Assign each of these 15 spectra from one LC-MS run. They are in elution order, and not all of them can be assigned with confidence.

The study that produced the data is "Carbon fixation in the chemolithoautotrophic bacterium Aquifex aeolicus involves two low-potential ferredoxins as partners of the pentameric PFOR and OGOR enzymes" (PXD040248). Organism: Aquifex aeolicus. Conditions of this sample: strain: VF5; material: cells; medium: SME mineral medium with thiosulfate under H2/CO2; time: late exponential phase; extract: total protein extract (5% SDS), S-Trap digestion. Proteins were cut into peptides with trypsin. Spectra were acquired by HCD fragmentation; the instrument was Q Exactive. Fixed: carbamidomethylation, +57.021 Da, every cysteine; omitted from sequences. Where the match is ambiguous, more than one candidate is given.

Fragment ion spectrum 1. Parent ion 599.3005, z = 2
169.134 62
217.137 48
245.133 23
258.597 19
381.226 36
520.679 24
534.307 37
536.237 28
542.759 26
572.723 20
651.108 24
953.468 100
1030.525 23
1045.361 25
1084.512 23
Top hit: LMGEEEKPHK [good]
Elemental formula: C51H84N14O17S; Cleavages seen: 3 of 9; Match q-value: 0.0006
Peak annotations: 381.23 y3+ | 953.47 y8+ | 1084.51 y9+ | 542.76 y9++ | 245.13 b2+ | 217.14 a2+

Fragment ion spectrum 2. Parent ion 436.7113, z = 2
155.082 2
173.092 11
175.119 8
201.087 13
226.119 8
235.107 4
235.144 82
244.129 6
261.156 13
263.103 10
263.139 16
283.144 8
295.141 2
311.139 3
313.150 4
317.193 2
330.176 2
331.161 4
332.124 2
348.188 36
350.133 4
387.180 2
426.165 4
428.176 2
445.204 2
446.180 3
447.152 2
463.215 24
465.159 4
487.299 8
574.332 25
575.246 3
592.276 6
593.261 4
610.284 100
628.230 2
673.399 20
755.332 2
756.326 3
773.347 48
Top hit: VYFDSNK [firm]
Elemental formula: C40H57N9O13; Cleavages seen: 5 of 6; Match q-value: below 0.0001
Peak annotations: 261.16 y2+ | 348.19 y3+ | 463.22 y4+ | 610.28 y5+ | 773.35 y6+ | 387.18 y6++ | 263.14 b2+ | 244.13 y2-NH3+ | 330.18 y3-H2O+ | 331.16 y3-NH3+ | 445.20 y4-H2O+ | 592.28 y5-H2O+ | 593.26 y5-NH3+ | 755.33 y6-H2O+ | 756.33 y6-NH3+ | 235.14 a2+ | 235.11 internal FD-CO | 263.10 internal FD | 283.14 internal YF-CO | 311.14 internal YF | 332.12 internal FDS-H2O | 350.13 internal FDS | 426.17 internal YFD
Further peaks fit a co-eluting peptide: AEVSGLAAR/2 at m/z 437.24, with 175.12 y1+ | 201.09 b2+ | 317.19 y3+ | 487.30 y5+ | 574.33 y6+ | 673.40 y7+

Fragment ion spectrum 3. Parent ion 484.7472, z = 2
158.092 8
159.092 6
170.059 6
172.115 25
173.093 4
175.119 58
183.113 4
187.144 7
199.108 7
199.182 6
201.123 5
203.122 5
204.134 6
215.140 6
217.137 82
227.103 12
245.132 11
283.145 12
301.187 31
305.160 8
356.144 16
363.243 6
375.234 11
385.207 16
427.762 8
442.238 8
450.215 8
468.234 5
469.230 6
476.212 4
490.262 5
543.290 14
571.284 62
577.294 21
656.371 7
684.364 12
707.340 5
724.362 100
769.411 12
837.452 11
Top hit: MIFSDTVR [firm]
Elemental formula: C42H69N11O13S; Cleavages seen: 6 of 7; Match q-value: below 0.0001
Peak annotations: 175.12 y1+ | 375.23 y3+ | 490.26 y4+ | 577.29 y5+ | 724.36 y6+ | 837.45 y7+ | 245.13 b2+ | 158.09 y1-NH3+ | 707.34 y6-NH3+ | 217.14 a2+ | 183.11 internal TV-H2O | 201.12 internal TV
Further peaks fit a co-eluting peptide: RGEVEIPEEIPGK/3 at m/z 484.93, with 204.13 y2+ | 301.19 y3+ | 442.24 b4+ | 571.28 b5+ | 684.36 b6+ | 769.41 y7+

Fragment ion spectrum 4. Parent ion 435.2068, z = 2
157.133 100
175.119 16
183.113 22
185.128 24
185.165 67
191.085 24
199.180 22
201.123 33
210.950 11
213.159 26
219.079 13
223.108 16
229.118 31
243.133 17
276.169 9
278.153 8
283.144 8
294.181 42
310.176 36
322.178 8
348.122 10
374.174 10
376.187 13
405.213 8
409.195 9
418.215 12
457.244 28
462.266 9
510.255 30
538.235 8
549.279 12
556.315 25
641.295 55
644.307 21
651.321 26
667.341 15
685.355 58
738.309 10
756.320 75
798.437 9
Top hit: LDMSEFK [firm]
Elemental formula: C38H60N8O13S; Cleavages seen: 4 of 6; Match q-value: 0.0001
Peak annotations: 294.18 y2+ | 510.26 y4+ | 641.30 y5+ | 756.32 y6+ | 229.12 b2+ | 276.17 y2-H2O+ | 405.21 y3-H2O+ | 738.31 y6-H2O+ | 201.12 a2+ | 348.12 internal MSE
Further peaks fit a co-eluting peptide: ALEVFYK/2 at m/z 435.24, with 185.13 b2+ | 310.18 y2+ | 457.24 y3+ | 556.32 y4+ | 685.36 y5+ | 798.44 y6+

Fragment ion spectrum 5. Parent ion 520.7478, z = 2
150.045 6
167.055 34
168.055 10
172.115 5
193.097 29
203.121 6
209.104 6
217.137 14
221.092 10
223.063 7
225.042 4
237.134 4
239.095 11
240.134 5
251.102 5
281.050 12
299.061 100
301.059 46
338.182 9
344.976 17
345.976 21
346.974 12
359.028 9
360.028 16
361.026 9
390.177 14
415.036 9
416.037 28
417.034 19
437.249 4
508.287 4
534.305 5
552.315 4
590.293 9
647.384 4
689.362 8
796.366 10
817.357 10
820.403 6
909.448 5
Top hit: MLDQMFQK [good]
Elemental formula: C45H73N11O13S2; Cleavages seen: 2 of 7; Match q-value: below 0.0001
Peak annotations: 796.37 y6+ | 909.45 y7+ | 390.18 y6-NH3++ | 217.14 a2+

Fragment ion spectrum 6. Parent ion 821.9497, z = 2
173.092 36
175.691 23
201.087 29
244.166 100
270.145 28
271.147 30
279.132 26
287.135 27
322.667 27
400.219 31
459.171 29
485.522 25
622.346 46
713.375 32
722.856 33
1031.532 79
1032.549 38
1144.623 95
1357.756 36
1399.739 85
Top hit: ASGAIVIGFNTRPDPK [good]
Elemental formula: C73H119N21O22; Cleavages seen: 4 of 15; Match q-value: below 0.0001
Peak annotations: 244.17 y2+ | 1144.62 y10+ | 622.35 y11++ | 287.14 b4+ | 400.22 b5+ | 1399.74 b14+

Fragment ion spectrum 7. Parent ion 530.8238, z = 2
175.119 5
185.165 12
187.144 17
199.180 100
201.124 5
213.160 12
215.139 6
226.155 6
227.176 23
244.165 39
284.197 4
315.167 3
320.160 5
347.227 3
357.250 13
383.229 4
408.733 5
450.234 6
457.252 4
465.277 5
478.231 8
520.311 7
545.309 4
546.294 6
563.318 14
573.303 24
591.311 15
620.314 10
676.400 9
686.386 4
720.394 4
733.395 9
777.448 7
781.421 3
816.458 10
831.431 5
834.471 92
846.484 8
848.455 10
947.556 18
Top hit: IIGTGVYLPK [firm]
Elemental formula: C51H85N11O13; Cleavages seen: 7 of 9; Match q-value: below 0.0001
Peak annotations: 244.17 y2+ | 357.25 y3+ | 520.31 y4+ | 676.40 y6+ | 777.45 y7+ | 834.47 y8+ | 947.56 y9+ | 227.18 b2+ | 284.20 b3+ | 226.16 y2-H2O+ | 816.46 y8-H2O+ | 408.73 y8-H2O++ | 465.28 y9-H2O++ | 686.39 b7-H2O+ | 199.18 a2+ | 315.17 internal GTGV | 320.16 internal GVY
Further peaks fit a co-eluting peptide: LVILYAPNR/2 at m/z 529.82, with 175.12 y1+ | 213.16 b2+ | 457.25 y4+ | 620.31 y5+ | 733.40 y6+ | 846.48 y7+

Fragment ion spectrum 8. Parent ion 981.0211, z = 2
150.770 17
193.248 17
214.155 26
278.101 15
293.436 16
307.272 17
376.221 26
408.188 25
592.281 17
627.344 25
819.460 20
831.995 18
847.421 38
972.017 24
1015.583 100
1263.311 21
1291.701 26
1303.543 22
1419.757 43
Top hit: QINSVQEFPVTQTLTQK [good]
Elemental formula: C86H141N23O29; Cleavages seen: 5 of 16; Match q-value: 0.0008
Peak annotations: 376.22 y3+ | 819.46 y7+ | 1015.58 y9+ | 1291.70 y11+ | 1419.76 y12+ | 214.16 a2+ | 972.02 parent-H2O++

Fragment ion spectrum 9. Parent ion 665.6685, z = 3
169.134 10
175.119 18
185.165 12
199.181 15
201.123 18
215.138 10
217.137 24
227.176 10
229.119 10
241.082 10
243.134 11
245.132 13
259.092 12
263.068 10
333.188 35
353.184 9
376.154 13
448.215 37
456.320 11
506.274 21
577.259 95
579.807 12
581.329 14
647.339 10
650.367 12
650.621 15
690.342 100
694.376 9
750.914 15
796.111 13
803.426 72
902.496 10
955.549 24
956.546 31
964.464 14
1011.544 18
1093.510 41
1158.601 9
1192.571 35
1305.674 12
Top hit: LKEEFTSEEVLLEDTGR [firm]
Elemental formula: C86H139N21O33; Cleavages seen: 9 of 16; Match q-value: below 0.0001
Peak annotations: 175.12 y1+ | 333.19 y3+ | 448.22 y4+ | 577.26 y5+ | 690.34 y6+ | 803.43 y7+ | 902.50 y8+ | 647.34 b5+ | 964.46 b8+ | 1093.51 b9+ | 1192.57 b10+ | 199.18 internal LL-CO | 201.12 internal EV-CO | 215.14 internal LE-CO | 227.18 internal LL | 229.12 internal EV | 241.08 internal EE-H2O | 243.13 internal LE | 259.09 internal EE

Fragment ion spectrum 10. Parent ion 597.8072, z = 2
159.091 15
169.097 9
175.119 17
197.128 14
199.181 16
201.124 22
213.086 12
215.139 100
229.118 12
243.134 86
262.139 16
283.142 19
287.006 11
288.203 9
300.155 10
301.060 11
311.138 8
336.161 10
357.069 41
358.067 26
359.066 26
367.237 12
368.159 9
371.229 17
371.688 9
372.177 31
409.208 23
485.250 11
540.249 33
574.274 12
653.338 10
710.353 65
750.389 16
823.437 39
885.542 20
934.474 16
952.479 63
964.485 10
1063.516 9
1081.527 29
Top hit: LEELGIMFDK [firm]
Elemental formula: C54H87N11O17S; Cleavages seen: 8 of 9; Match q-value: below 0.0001
Peak annotations: 262.14 y2+ | 409.21 y3+ | 540.25 y4+ | 653.34 y5+ | 710.35 y6+ | 823.44 y7+ | 952.48 y8+ | 1081.53 y9+ | 243.13 b2+ | 372.18 b3+ | 934.47 y8-H2O+ | 1063.52 y9-H2O+ | 215.14 a2+ | 300.16 internal ELG

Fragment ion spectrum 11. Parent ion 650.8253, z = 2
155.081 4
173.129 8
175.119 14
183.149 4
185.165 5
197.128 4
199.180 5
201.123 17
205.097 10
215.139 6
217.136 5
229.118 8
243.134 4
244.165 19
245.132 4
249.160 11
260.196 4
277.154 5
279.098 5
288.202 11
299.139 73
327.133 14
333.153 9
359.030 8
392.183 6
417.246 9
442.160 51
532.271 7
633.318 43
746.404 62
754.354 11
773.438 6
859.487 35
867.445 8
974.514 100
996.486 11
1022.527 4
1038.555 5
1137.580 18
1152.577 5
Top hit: YYDILTDELR [firm]
Elemental formula: C59H89N13O20; Cleavages seen: 9 of 9; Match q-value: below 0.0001
Peak annotations: 175.12 y1+ | 288.20 y2+ | 417.25 y3+ | 532.27 y4+ | 633.32 y5+ | 746.40 y6+ | 859.49 y7+ | 974.51 y8+ | 1137.58 y9+ | 327.13 b2+ | 442.16 b3+ | 299.14 a2+ | 197.13 internal LT-H2O | 201.12 internal DI-CO | 215.14 internal LT | 229.12 internal DI | 243.13 internal EL | 279.10 internal YD | 392.18 internal YDI

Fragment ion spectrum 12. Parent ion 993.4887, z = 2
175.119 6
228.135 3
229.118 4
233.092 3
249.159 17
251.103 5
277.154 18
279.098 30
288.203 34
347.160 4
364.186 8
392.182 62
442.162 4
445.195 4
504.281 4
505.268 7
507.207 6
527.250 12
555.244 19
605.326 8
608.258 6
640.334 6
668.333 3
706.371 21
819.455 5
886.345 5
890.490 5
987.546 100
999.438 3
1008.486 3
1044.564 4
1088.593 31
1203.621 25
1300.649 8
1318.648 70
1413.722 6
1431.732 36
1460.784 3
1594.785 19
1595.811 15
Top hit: YDIYLDDTPALTTTDLR [firm]
Elemental formula: C88H136N20O32; Cleavages seen: 14 of 16; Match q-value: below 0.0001
Peak annotations: 175.12 y1+ | 288.20 y2+ | 504.28 y4+ | 605.33 y5+ | 706.37 y6+ | 819.46 y7+ | 890.49 y8+ | 987.55 y9+ | 1088.59 y10+ | 1203.62 y11+ | 1318.65 y12+ | 1431.73 y13+ | 1594.79 y14+ | 279.10 b2+ | 392.18 b3+ | 555.24 b4+ | 668.33 b5+ | 999.44 b8+ | 1300.65 y12-H2O+ | 1413.72 y13-H2O+ | 251.10 a2+ | 364.19 a3+ | 527.25 a4+ | 640.33 a5+ | 229.12 internal DI | 249.16 internal IY-CO | 277.15 internal IY | 445.20 internal LDDT | 505.27 internal DIYL | 507.21 internal YLDD

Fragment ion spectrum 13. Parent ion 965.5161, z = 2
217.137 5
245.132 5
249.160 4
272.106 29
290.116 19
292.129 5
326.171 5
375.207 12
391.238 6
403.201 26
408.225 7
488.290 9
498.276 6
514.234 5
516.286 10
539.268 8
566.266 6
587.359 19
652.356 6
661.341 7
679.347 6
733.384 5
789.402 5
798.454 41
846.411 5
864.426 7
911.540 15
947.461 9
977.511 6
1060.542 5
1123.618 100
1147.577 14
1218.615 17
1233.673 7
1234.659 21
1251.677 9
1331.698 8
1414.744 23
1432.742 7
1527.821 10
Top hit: GTMILYQPDIPNPVMIK [firm]
Elemental formula: C88H144N20O24S2; Cleavages seen: 9 of 16; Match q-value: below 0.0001
Peak annotations: 391.24 y3+ | 587.36 y5+ | 798.45 y7+ | 911.54 y8+ | 1123.62 y10+ | 1251.68 y11+ | 1414.74 y12+ | 1527.82 y13+ | 290.12 b3+ | 403.20 b4+ | 516.29 b5+ | 679.35 b6+ | 1233.67 y11-H2O+ | 1234.66 y11-NH3+ | 272.11 b3-H2O+ | 498.28 b5-H2O+ | 661.34 b6-H2O+ | 789.40 b7-H2O+ | 375.21 a4+ | 488.29 a5+ | 217.14 internal MI-CO | 245.13 internal MI | 292.13 internal YQ | 326.17 internal PDI | 408.23 internal PNPV | 539.27 internal PNPVM

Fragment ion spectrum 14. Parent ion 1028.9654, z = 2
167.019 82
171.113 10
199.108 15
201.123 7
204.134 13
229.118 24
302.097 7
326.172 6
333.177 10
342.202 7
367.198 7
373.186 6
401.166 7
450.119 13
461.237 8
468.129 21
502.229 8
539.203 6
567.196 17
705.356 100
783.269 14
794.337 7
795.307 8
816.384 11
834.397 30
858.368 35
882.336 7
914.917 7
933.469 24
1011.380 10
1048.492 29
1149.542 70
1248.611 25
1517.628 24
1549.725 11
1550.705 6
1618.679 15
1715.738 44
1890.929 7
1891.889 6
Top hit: DADVVYTDVWVSMGEENK [tentative]
Peak annotations: 794.34 y7+ | 302.10 b3+ | 401.17 b4+

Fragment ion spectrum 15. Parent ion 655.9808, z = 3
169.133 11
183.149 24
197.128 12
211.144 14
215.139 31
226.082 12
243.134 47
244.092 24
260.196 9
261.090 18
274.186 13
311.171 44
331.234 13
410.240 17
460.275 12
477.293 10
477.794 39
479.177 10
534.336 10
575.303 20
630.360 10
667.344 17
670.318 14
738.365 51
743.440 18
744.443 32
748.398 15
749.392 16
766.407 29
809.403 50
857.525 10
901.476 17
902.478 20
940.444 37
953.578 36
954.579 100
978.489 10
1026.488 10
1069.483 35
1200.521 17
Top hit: ENLPVNVMEMAYDEALK [firm]
Elemental formula: C85H136N20O29S2; Cleavages seen: 11 of 16; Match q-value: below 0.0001
Peak annotations: 260.20 y2+ | 331.23 y3+ | 460.28 y4+ | 575.30 y5+ | 738.37 y6+ | 809.40 y7+ | 940.44 y8+ | 1069.48 y9+ | 1200.52 y10+ | 244.09 b2+ | 667.34 b6+ | 766.41 b7+ | 1026.49 b9+ | 226.08 b2-H2O+ | 748.40 b7-H2O+ | 311.17 internal PVN | 410.24 internal PVNV | 479.18 internal AYDE | 670.32 internal PVNVME